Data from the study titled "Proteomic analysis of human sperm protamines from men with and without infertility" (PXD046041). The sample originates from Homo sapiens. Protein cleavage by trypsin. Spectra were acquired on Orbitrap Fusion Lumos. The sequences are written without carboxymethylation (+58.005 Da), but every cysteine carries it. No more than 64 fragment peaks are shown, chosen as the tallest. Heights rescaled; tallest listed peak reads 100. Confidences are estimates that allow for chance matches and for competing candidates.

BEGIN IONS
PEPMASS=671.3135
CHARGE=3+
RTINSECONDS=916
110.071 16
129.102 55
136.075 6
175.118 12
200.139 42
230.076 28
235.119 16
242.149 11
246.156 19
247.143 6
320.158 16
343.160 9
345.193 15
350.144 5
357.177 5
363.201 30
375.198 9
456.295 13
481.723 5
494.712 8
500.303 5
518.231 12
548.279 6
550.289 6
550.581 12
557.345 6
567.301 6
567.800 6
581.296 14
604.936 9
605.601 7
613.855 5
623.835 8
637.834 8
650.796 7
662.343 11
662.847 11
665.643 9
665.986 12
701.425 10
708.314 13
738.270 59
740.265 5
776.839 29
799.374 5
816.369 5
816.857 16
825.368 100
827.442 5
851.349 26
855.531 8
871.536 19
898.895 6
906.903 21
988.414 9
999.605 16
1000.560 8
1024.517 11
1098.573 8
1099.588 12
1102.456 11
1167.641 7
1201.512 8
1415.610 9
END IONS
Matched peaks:
175.118  y1 +R
246.156  y2 +A
375.198  y3 +E
738.270  y6 +SCD
851.349  y7 +L
988.414  y8 +H
494.712  y8^2
1102.456  y9 +N
1201.512  y10 +V
650.796  y11^2 +V
1415.610  y12 +D
708.314  y12^2
776.839  y13^2 +H
825.368  y14^2 +P
550.581  y14^3
906.903  y15^2 +Y
604.936  y15^3
200.139  b2 +AK
363.201  b3 +Y
1024.517  b9
581.296  b10^2 +H
637.834  b11^2 +L
816.369  y14-H2O^2
816.857  y14-NH3^2
345.193  b3-H2O
665.643  precursor-NH3^3
235.119  internal PH
350.144  internal PHD
548.279  internal PHDVV
110.071  imm(H)
136.075  imm(Y)
Ranking:
1. AKYPHDVVNHLSCDEAR | 99%
Precursor mass error: -1.5 ppm
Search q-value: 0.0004